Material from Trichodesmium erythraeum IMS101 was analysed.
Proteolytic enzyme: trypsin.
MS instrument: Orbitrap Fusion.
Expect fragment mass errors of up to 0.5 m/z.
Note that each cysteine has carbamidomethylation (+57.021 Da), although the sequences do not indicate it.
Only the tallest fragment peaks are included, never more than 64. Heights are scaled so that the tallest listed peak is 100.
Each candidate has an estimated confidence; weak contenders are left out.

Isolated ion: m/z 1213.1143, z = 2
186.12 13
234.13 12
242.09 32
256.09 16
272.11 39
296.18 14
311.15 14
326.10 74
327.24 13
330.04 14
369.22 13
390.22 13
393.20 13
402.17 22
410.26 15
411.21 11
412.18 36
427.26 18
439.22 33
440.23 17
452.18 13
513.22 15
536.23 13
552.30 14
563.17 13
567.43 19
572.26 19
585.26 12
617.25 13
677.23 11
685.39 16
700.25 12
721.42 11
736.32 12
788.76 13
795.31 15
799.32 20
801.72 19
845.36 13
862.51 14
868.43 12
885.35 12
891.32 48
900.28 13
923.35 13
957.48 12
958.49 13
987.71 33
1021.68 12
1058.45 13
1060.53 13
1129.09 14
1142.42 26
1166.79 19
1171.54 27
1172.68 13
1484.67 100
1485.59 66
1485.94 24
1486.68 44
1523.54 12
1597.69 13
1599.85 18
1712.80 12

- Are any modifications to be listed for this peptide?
  No, none.

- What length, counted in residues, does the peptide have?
  21 residues in total.

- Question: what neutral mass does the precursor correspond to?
  With 1.00728 as the proton mass, (m/z − 1.00728) × 2 = 2424.214 Da.

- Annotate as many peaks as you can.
  y(2)+ at 272.11, y(4)+ at 572.26, y(5)+ at 685.39, y(6)+ at 799.32, y(7)+ at 900.28, y(8)+ at 957.48, y(9)+ at 1058.45, y(10)+ at 1171.54, y(13)+ at 1484.67, y(14)+ at 1597.69, b(2)+ at 242.09, b(3)+ at 402.17, y(3)-NH3+ at 369.22, b(8)-H2O+ at 923.35, a(16)+ at 1712.80, y(10)+ 13C at 1172.68, y(13)+ 13C at 1485.59

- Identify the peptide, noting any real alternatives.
  IQCTPDLLPTDITGTNIWNPR [firm, 98%]

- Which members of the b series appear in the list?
  b2 and b3.

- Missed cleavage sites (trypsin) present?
  No, none.

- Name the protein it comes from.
  ATPase associated with various cellular activities, AAA_3 (Tery_1862, Q114F6), residues 64 to 84.

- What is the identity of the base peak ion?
  m/z 1484.67 is due to y(13)+, that is, the last 13 residues (PTDITGTNIWNPR), charge 1+.